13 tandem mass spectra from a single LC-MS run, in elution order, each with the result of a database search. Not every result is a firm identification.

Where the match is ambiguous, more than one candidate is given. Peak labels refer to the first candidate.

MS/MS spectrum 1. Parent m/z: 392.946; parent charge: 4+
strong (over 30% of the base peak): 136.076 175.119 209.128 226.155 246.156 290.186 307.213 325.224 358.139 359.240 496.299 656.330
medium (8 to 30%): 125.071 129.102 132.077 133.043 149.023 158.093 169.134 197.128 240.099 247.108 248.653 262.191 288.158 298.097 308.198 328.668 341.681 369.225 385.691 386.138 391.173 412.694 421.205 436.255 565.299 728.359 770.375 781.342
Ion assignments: {"175.12": "y1", "246.16": "y2", "359.24": "y3", "496.30": "y4", "248.65": "y4++", "656.33": "y5", "328.67": "y5++", "770.38": "y6", "385.69": "y6++", "421.21": "y7++", "226.16": "b2", "325.22": "b3", "436.26": "b4", "565.30": "b5", "728.36": "b6", "158.09": "y1-NH3", "412.69": "y7-NH3++", "209.13": "b2-NH3", "307.21": "b3-H2O", "308.20": "b3-NH3", "169.13": "int. PV-CO", "197.13": "int. PV", "298.10": "int. C[+57.0215]H", "133.04": "C(cam) immonium", "136.08": "Y immonium"}
Assignment: KPVE[-18.0106]EYANC[+57.0215]HLAR (75%); else KPVEE[-18.0106]YANC[+57.0215]HLAR (10%)
Observed mass: 1567.755 Da

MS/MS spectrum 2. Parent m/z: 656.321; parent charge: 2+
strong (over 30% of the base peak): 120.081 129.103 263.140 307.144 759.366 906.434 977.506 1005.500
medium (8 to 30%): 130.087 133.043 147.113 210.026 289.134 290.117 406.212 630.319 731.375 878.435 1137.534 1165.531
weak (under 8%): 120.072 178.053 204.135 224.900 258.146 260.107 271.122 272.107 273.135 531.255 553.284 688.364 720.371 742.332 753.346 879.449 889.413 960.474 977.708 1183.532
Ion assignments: {"147.11": "y1", "307.14": "y2", "406.21": "y3", "553.28": "y4", "531.26": "b5", "630.32": "b6", "759.37": "b7", "906.43": "b8", "1005.50": "b9", "1165.53": "b10", "129.10": "y1-H2O", "130.09": "y1-NH3", "289.13": "y2-H2O", "290.12": "y2-NH3", "1137.53": "y10-H2O", "742.33": "b7-NH3", "889.41": "b8-NH3", "878.44": "a8", "977.51": "a9", "260.11": "int. VC[+57.0215]", "120.08": "F immonium", "133.04": "C(cam) immonium"}
Assignment: RTGESVEFVC[+57.0215]K (99%)
Mods: carbamidomethylation on C10
Observed mass: 1310.627 Da

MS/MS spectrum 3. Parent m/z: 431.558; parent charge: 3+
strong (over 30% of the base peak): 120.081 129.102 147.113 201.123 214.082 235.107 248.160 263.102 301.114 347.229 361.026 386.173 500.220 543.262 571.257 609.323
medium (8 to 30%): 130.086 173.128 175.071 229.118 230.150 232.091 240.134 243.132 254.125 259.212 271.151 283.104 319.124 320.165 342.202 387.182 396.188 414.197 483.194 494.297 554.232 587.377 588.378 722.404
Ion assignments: {"147.11": "y1", "248.16": "y2", "347.23": "y3", "494.30": "y4", "609.32": "y5", "722.40": "y6", "271.15": "b2", "500.22": "b4", "571.26": "b5", "129.10": "y1-H2O", "130.09": "y1-NH3", "230.15": "y2-H2O", "254.13": "b2-NH3", "483.19": "b4-NH3", "554.23": "b5-NH3", "543.26": "a5", "173.13": "int. VT-CO", "201.12": "int. VT", "229.12": "int. LD", "235.11": "int. DF-CO", "263.10": "int. DF", "301.11": "int. N[+0.9840]NA", "414.20": "int. N[+0.9840]NAL", "120.08": "F immonium"}
Assignment: NRN[+0.9840]NALDFVTK (70%); else NRNN[+0.9840]ALDFVTK (25%)
Observed mass: 1291.652 Da

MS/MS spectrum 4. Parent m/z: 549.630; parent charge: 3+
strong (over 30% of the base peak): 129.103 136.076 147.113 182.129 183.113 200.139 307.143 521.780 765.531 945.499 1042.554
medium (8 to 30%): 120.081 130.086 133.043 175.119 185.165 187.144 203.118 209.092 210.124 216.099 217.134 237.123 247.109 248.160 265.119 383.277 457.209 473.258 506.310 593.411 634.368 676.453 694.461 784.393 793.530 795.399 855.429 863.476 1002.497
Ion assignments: {"147.11": "y1", "248.16": "y2", "945.50": "y8", "473.26": "y8++", "1042.55": "b9", "521.78": "b9++", "129.10": "y1-H2O", "130.09": "y1-NH3", "210.12": "b2-H2O", "200.14": "a2", "136.08": "Y immonium"}
Assignment: QVYTLPPSRDELTK (90%)
Mods: none
Observed mass: 1645.868 Da

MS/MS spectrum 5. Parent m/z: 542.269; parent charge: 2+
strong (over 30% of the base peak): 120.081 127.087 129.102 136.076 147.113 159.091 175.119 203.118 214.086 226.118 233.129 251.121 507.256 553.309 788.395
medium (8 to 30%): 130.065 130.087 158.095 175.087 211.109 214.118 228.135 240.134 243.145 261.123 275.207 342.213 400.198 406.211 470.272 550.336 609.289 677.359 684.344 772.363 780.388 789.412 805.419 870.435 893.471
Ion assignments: {"147.11": "y1", "406.21": "y3", "507.26": "y4", "677.36": "y6", "805.42": "y7", "129.10": "y1-H2O", "130.09": "y1-NH3", "788.40": "y7-NH3", "251.12": "a2", "120.08": "F immonium", "159.09": "W immonium"}
Assignment: FMQAVTGW[+15.9949]K (75%)
Observed mass: 1082.523 Da

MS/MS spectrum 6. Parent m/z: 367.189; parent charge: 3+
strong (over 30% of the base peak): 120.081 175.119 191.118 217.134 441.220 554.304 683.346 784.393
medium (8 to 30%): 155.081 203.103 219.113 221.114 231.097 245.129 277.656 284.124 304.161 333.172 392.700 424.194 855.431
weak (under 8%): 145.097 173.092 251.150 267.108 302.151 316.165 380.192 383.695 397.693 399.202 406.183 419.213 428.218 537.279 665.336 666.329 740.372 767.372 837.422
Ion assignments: {"175.12": "y1", "304.16": "y2", "441.22": "y3", "221.11": "y3++", "554.30": "y4", "277.66": "y4++", "683.35": "y5", "784.39": "y6", "392.70": "y6++", "855.43": "y7", "428.22": "y7++", "245.13": "b2", "316.17": "b3", "424.19": "y3-NH3", "537.28": "y4-NH3", "665.34": "y5-H2O", "333.17": "y5-H2O++", "767.37": "y6-NH3", "383.70": "y6-H2O++", "837.42": "y7-H2O", "419.21": "y7-H2O++", "399.20": "b4-H2O", "217.13": "a2", "145.10": "int. AT-CO", "155.08": "int. AT-H2O", "173.09": "int. AT", "191.12": "int. FA-CO", "203.10": "int. TE-CO", "219.11": "int. FA", "231.10": "int. TE", "251.15": "int. LH", "267.11": "int. HE", "380.19": "int. ELH", "120.08": "F immonium"}
Assignment: PFATELHER (99%)
Mods: none
Observed mass: 1098.545 Da

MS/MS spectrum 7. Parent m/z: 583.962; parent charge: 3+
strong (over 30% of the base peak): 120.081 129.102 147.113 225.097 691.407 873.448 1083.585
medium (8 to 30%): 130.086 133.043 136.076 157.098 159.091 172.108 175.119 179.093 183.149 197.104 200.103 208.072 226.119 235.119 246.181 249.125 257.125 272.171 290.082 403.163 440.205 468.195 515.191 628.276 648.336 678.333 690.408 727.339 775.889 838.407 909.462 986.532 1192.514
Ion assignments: {"147.11": "y1", "246.18": "y2", "648.34": "y5", "873.45": "y7", "986.53": "y8", "1083.59": "y9", "775.89": "y13++", "200.10": "b2", "257.13": "b3", "129.10": "y1-H2O", "130.09": "y1-NH3", "172.11": "a2", "403.16": "int. C[+57.0215]EI", "468.20": "int. GWSH", "515.19": "int. PQC[+57.0215]E", "628.28": "int. PQC[+57.0215]EI", "727.34": "int. PQC[+57.0215]EIV", "133.04": "C(cam) immonium", "159.09": "W immonium"}
Assignment: [+43.0058]-GVGWSHPLPQC[+57.0215]EIVK (85%)
Mods: carbamylation on the N-terminus and carbamidomethylation on C11
Observed mass: 1748.864 Da

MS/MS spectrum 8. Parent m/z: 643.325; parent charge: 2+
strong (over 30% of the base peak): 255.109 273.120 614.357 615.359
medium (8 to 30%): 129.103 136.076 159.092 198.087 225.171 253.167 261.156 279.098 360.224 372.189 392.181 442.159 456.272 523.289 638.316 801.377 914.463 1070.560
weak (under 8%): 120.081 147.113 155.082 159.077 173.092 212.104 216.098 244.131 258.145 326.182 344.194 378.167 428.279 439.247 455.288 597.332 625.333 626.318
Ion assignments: {"147.11": "y1", "261.16": "y2", "360.22": "y3", "523.29": "y4", "638.32": "y5", "801.38": "y6", "914.46": "y7", "1070.56": "y9", "216.10": "b2", "273.12": "b3", "372.19": "b4", "129.10": "y1-H2O", "244.13": "y2-NH3", "198.09": "b2-H2O", "255.11": "b3-H2O", "344.19": "a4", "159.08": "int. TG", "258.15": "int. TGV", "279.10": "int. YD", "378.17": "int. DYV", "392.18": "int. LYD", "442.16": "int. YDY", "136.08": "Y immonium"}
Assignment: [+43.0058]-ATGVLYDYVNK (90%)
Mods: carbamylation on the N-terminus
Observed mass: 1284.635 Da

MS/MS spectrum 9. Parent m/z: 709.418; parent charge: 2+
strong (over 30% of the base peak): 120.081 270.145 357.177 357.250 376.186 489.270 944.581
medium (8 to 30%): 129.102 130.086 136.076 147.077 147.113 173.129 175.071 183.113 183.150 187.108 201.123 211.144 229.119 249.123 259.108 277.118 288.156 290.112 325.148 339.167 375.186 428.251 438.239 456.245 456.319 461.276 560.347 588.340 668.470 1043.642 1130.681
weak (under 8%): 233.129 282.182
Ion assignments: {"147.11": "y1", "357.25": "y3", "456.32": "y4", "668.47": "y6", "944.58": "y8", "1043.64": "y9", "1130.68": "y10", "175.07": "b2", "288.16": "b3", "375.19": "b4", "129.10": "y1-H2O", "130.09": "y1-NH3", "270.15": "b3-H2O", "357.18": "b4-H2O", "456.25": "b5-H2O", "147.08": "a2", "173.13": "int. SL-CO", "183.11": "int. SL-H2O", "183.15": "int. PL-CO", "187.11": "int. SV", "201.12": "int. SL", "211.14": "int. PL", "249.12": "int. P[+15.9949]Y-CO", "277.12": "int. P[+15.9949]Y", "376.19": "int. VP[+15.9949]Y", "489.27": "int. P[+15.9949]YVI", "588.34": "int. P[+15.9949]YVIV", "136.08": "Y immonium"}
Assignment: SSLSVP[+15.9949]YVIVPLK (75%)
Observed mass: 1416.821 Da

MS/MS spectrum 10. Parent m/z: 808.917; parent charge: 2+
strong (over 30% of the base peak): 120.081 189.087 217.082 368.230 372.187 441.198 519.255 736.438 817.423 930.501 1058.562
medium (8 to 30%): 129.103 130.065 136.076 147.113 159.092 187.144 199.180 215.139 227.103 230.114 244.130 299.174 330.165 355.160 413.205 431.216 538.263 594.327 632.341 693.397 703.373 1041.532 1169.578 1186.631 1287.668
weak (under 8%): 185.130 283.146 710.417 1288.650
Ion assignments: {"147.11": "y1", "244.13": "y2", "372.19": "y3", "519.26": "y4", "632.34": "y5", "703.37": "y6", "817.42": "y7", "930.50": "y8", "1058.56": "y9", "1186.63": "y10", "1287.67": "y11", "217.08": "b2", "330.17": "b3", "431.22": "b4", "129.10": "y1-H2O", "227.10": "y2-NH3", "355.16": "y3-NH3", "1041.53": "y9-NH3", "1169.58": "y10-NH3", "413.21": "b4-H2O", "189.09": "a2", "185.13": "int. AL", "187.14": "int. LT-CO", "215.14": "int. LT", "230.11": "int. TQ", "120.08": "F immonium"}
Assignment: SELTQQLNALFQD[-18.0106]K (90%)
Mods: dehydration on D13
Observed mass: 1615.819 Da

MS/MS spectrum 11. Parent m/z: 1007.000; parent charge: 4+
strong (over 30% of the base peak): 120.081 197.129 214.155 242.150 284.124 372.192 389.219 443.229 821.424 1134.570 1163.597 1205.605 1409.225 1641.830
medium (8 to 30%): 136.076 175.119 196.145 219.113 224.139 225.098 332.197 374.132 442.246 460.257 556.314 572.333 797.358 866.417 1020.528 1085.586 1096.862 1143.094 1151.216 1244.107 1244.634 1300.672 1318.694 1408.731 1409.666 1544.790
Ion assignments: {"175.12": "y1", "572.33": "y4", "1020.53": "y8", "1134.57": "y9", "1205.61": "y10", "1318.69": "y11", "1544.79": "y13", "1641.83": "y14", "821.42": "y14++", "1085.59": "y18++", "1143.09": "y19++", "1300.67": "y22++", "242.15": "b2", "389.22": "b3", "460.26": "b4", "224.14": "b2-H2O", "372.19": "b3-NH3", "442.25": "b4-H2O", "443.23": "b4-NH3", "556.31": "b5-NH3", "214.16": "a2", "219.11": "int. FA", "332.20": "int. LFA", "120.08": "F immonium", "136.08": "Y immonium"}
Assignment: QLFALYSGN[+0.9840]DVTDISDDRFPKPPEIANGYVEHLFR (60%); else QLFALYSGNDVTDISDDRFPKPPEIANGYVEHLFR selected as M+1 (20%)
Observed mass: 4023.971 Da

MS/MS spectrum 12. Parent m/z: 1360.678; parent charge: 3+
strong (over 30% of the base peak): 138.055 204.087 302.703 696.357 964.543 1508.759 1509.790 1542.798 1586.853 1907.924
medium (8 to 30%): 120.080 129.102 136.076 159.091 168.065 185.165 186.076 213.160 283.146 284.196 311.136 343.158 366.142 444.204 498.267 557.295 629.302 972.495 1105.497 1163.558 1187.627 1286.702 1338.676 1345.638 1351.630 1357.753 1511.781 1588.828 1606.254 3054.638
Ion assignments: {"696.36": "y6", "972.50": "y8", "1187.63": "y10", "1286.70": "y11", "1357.75": "y12", "1606.25": "y27++", "213.16": "b2", "557.30": "b5", "129.10": "y1-H2O", "159.09": "y3-H2O++", "1907.92": "b33-NH3++", "185.17": "a2", "284.20": "int. LAV", "343.16": "int. ENV", "120.08": "F immonium", "136.08": "Y immonium"}
Assignment: VITENVIVDC[+57.0215]SHIQFLEMYGEMLAVSKLYPTYSTK selected as M+1 (60%)
Observed mass: 4079.012 Da (M+1 peak)

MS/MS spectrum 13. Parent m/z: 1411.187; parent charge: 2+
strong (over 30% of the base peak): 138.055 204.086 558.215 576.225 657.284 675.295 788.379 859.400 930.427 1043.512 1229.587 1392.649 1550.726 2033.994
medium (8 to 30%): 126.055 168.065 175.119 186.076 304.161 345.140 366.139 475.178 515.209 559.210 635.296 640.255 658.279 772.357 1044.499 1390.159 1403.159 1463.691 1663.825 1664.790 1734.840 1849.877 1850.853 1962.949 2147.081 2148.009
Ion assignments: {"175.12": "y1", "304.16": "y2", "635.30": "y5", "772.36": "y6", "930.43": "y8", "1043.51": "y9", "1229.59": "y10", "1392.65": "y11", "1463.69": "y12", "1550.73": "y13", "1663.83": "y14", "1734.84": "y15", "1849.88": "y16", "2033.99": "y18", "2147.08": "y19", "475.18": "b4", "576.23": "b5", "675.30": "b6", "788.38": "b7", "558.22": "b5-H2O", "657.28": "b6-H2O", "345.14": "int. TQD"}
Assignment: [+43.0058]-STQDTVIALDALSAYWIASHTTEER (90%)
Mods: carbamylation on the N-terminus
Observed mass: 2820.359 Da

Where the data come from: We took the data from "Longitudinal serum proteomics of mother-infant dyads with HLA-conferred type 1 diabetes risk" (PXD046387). Taxonomy: Homo sapiens. Serum proteomes were profiled longitudinally in mother-infant dyads with HLA-conferred type 1 diabetes susceptibility, where infants were weaned to extensively hydrolyzed or regular infant formula. Maternal samples were taken in pregnancy, at delivery and postpartum, and infant samples from cord blood onward, to study feeding effects, dyad correlations and perinatal and age-related changes. Sample conditions: material: serum; clinical group: HLA-conferred type 1 diabetes risk. Protein cleavage by trypsin. Fragmentation: HCD; instrument: Q Exactive HF.